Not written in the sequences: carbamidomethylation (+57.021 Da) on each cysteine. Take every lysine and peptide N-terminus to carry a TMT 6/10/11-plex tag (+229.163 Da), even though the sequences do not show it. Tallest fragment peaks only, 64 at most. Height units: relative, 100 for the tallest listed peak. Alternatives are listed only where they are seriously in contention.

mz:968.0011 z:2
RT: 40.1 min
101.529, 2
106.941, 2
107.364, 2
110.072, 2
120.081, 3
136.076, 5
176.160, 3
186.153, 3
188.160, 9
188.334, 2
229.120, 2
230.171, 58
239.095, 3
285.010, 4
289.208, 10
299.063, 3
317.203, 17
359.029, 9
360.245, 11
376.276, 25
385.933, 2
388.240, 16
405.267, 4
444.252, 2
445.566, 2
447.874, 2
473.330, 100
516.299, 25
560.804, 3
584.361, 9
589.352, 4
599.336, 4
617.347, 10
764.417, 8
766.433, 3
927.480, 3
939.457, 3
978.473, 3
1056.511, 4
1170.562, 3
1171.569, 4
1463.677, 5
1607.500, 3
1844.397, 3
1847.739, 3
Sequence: SAQTFYENYEPK
Probability: 99%
Not ruled out: none
Elemental formula: C83[13C]8H133N17[15N]2O27
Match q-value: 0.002
Source protein: Phosphorylase b kinase gamma catalytic chain, skeletal muscle/heart isoform (Phkg1, P07934)
Residues: 12-23
Protein's organism: Mus musculus
Measured neutral mass: 1933.988 Da
Specificity: one end was not made by the enzyme
Fragment matches:
- imm F, 120.081
- imm Y, 136.076
- whole tag, 230.171
- a1, 289.208
- b1, 317.203
- a2, 360.245
- y1, 376.276
- b2, 388.240
- y2, 473.330
- b3, 516.299
- y3-18, 584.361
- a4, 589.352
- b4-18, 599.336
- b4, 617.347
- b5, 764.417
- b6, 927.480
- b8, 1170.562
- b8 iso1, 1171.569

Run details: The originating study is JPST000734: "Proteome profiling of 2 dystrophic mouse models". The origin of the sample is Mus musculus. Sample details: strain: C57BL/6 background; material: tibialis anterior muscle; health: mixed: healthy and Duchenne muscular dystrophy models; time: 80 weeks of age; multiplexed genotypes: wild type, mdx, mdx52 (3 mice each); fraction: IEF fraction 61. Protease for the digest: trypsin. Setup: Q Exactive, HCD.